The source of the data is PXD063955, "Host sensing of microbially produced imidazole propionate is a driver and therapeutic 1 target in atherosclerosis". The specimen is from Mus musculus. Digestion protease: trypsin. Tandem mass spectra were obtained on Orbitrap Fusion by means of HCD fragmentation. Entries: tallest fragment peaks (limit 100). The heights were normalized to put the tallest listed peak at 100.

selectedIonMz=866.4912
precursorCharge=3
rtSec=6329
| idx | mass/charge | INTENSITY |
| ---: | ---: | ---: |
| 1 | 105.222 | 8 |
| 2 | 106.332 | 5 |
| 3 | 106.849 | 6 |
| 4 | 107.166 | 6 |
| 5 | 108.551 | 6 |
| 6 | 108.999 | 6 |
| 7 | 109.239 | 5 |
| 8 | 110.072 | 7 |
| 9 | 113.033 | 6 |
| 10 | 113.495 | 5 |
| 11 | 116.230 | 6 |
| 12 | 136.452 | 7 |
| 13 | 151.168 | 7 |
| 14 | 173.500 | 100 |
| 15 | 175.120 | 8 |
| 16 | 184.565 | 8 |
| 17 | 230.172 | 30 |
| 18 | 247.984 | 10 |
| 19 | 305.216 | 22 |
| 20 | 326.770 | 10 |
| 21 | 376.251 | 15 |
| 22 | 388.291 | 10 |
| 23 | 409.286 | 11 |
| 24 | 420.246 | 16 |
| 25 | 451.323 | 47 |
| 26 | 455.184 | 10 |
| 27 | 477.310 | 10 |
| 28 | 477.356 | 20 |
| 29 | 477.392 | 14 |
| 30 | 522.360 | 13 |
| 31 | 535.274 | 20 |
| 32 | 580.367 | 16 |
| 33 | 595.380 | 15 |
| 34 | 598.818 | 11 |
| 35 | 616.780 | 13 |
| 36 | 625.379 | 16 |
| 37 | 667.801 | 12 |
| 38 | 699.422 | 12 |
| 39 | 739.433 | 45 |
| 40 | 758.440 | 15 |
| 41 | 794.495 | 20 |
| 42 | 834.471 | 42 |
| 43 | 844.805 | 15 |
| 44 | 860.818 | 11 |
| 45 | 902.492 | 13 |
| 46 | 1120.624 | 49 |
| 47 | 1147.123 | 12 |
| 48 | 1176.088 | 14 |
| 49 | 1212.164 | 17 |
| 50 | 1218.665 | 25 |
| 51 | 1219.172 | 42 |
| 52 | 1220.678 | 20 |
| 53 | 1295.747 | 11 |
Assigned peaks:
305.216 whole tag
420.246 b1
451.323 y1
580.367 y2
625.379 b6^2
739.433 b8^2
794.495 y4
860.818 p-NH3^3
902.492 b11^2
1120.624 y7
Matches: {"(tmtpro)-DSPVNK(tmtpro)VEPNDTLEK(tmtpro)": "fairly high"}
Mods: a TMTpro tag on the N-terminus, a TMTpro tag on K6 and a TMTpro tag on K15 | Error: -0.5 ppm | Intensity explained: 28%